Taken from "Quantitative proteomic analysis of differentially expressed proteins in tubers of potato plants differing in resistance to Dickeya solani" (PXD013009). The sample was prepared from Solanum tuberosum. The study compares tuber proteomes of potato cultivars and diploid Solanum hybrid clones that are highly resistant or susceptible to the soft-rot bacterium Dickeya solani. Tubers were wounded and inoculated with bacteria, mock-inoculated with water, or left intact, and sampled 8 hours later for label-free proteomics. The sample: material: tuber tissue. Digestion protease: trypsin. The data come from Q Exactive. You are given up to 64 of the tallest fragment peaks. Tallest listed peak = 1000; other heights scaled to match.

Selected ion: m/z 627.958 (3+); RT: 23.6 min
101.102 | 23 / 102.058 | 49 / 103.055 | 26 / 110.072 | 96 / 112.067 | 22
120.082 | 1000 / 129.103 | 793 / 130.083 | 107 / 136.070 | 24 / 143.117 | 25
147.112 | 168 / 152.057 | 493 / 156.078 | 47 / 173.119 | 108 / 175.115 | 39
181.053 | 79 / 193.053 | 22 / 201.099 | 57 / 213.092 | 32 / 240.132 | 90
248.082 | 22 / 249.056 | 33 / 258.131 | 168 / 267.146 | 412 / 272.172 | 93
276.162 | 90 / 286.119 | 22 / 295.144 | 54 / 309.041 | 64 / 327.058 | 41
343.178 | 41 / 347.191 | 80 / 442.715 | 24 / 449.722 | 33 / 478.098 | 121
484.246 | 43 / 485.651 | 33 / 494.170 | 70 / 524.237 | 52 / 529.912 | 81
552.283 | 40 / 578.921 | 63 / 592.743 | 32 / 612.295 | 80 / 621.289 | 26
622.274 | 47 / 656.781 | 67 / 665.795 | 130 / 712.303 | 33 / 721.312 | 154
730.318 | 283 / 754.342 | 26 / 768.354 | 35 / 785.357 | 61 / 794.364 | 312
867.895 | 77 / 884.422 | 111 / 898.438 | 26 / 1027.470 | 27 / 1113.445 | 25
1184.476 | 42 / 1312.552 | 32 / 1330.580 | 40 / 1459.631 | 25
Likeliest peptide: FFKESSEEEREHAEK - near certain
Modified residues: none | Formula: C81H120N22O30 | Monoisotopic mass: 1880.8541 Da | Explained intensity: 61% | Bond coverage: 10 of 14 | Order not fixed by the main ion series: S6-E7, E9-E11, A13-E14
Interpreted peaks:
mz,ion
110.072,Imm-H
120.082,Imm-F
129.103,y1-H2O+
147.112,y1+
267.146,a2+
295.144,b2+
347.191,y3+
449.722,y7++
484.246,y4+
529.912,y13+++
552.283,b4+
622.274,y10++
656.781,y11-H2O++
665.795,y11++
721.312,y12-H2O++
730.318,y12++
785.357,y13-H2O++
794.364,y13++
867.895,y14++
898.438,y7+
1027.470,y8+
1312.552,y11-H2O+
1330.580,y11+
1459.631,y12+